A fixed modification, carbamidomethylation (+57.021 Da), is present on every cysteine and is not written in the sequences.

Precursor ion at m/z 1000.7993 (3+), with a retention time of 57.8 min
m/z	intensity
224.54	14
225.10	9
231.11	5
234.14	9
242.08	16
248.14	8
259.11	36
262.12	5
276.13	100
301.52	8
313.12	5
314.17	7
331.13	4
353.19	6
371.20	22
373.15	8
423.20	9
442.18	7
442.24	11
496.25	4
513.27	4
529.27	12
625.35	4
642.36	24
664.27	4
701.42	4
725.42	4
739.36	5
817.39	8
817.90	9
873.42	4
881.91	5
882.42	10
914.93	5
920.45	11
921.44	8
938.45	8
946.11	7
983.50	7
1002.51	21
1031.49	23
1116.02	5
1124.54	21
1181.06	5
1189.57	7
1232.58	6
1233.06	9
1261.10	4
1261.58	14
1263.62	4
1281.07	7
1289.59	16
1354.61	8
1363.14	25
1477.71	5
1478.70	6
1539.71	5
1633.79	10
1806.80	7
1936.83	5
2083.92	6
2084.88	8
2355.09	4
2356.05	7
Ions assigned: 234.14 (y2 +SK); 371.20 (y3 +H); 442.24 (y4 +A); 529.27 (y5 +S); 642.36 (y6 +L); 920.45 (y8 +YD); 1477.71 (y13); 739.36 (y13++); 1633.79 (y15 +GV); 817.39 (y15++); 881.91 (y16++ +E); 938.45 (y17++ +L); 1031.49 (y19++ +GE); 1124.54 (y20++ +W); 1232.58 (y22++ +SE); 1261.10 (y23++ +G); 1289.59 (y24++ +G); 1363.14 (y25++ +F); 276.13 (b2 +FQ); 423.20 (b3 +F); 353.19 (y3-H2O); 873.42 (y16-NH3++); 1116.02 (y20-NH3++); 1281.07 (y24-NH3++); 1354.61 (y25-NH3++); 259.11 (b2-NH3); 248.14 (a2); 225.10 (int HS); 262.12 (int FGG); 373.15 (int EWG); 817.90 (y15++ iso1)
Best hit: FQFGGSEWGELEGVANRTDYDLSAHSK (prob. 0.99)
Modifications: none
Elemental formula: C132H190N36O45
Calculated monoisotopic mass: 2999.3686 Da
Precursor error: +2.5 ppm
Explained intensity: 65%
Backbone bonds with an ion: 16 of 26
Protein: Glycine--tRNA ligase (glyQS, A0ABY6I847)
Location: 272-298
Taxon: Streptomyces peucetius

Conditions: Derived from Streptomyces peucetius subsp. caesius. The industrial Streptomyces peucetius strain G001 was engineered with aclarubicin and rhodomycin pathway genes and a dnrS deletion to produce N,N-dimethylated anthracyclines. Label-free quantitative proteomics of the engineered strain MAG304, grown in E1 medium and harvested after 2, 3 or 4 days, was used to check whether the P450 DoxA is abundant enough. Digested with trypsin. The instrument in this experiment was Q Exactive HF; ions were fragmented by HCD.